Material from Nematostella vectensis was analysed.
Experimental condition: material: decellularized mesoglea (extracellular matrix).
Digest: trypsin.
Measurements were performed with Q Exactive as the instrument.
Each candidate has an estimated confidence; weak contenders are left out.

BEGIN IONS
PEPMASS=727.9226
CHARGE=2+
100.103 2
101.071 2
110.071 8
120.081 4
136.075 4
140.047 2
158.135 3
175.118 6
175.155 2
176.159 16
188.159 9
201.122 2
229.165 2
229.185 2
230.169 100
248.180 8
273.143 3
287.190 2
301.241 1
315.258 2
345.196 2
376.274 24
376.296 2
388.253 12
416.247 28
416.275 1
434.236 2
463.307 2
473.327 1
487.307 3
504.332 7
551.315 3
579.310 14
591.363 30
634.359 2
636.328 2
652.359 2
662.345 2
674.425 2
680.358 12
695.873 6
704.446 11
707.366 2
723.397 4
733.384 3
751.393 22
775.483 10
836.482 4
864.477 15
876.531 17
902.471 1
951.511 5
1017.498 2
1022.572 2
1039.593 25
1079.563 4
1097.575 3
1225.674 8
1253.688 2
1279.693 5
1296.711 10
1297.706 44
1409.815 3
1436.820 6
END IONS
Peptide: (tmt)-WYTAISQK(tmt)
Estimated confidence: 99%
Explained intensity: 65%
Bonds covered: 7 of 7
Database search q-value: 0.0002
Source protein: AP complex subunit sigma (NEMVEDRAFT_v1g92832, A7RTE2)
Species: Nematostella vectensis
Residues whose order the peaks leave open: none
Annotation:
  376.274 y1
  504.332 y2
  591.363 y3
  704.446 y4
  775.483 y5
  876.531 y6
  1039.593 y7
  416.247 b1
  579.310 b2
  680.358 b3
  751.393 b4
  864.477 b5
  951.511 b6
  1079.563 b7
  487.307 y2-NH3
  1022.572 y7-NH3
  662.345 b3-H2O
  733.384 b4-H2O
  551.315 a2
  652.359 a3
  723.397 a4
  836.482 a5
  201.122 internal-IS
  101.071 Imm-Q
  136.075 Imm-Y
  230.169 whole tag